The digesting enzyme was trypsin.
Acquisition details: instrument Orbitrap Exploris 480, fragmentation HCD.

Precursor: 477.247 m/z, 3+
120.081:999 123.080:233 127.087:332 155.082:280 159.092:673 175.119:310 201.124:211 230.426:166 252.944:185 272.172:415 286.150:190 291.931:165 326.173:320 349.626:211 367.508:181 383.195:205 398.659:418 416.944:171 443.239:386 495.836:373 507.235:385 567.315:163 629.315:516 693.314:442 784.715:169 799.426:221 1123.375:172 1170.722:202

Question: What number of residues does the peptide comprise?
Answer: 13 residues.

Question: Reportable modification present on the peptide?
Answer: Yes. Modification entry: oxidation on M10.

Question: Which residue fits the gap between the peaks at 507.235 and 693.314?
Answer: Measured gap 186.079 versus residue mass 186.079: a match to tryptophan (W).

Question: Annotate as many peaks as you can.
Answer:
159.092  imm W
629.315  y5-CH4SO
693.314  y5
443.239  y4-CH4SO
507.235  y4
127.087  a2
326.173  PLD internal
175.119  y1
155.082  b2
799.426  y7-CH4SO
383.195  b4
567.315  b6

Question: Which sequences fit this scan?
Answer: {"GPLDLAAVWM[Oxidation]QGR": 0.99}

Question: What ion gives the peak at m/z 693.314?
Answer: The identity of the m/z 693.314 peak is y5: the last 5 residues (WMQGR), charge 1+.

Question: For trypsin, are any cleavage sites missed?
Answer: Missed cleavages: none.

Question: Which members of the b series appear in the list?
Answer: b2, b4 and b6.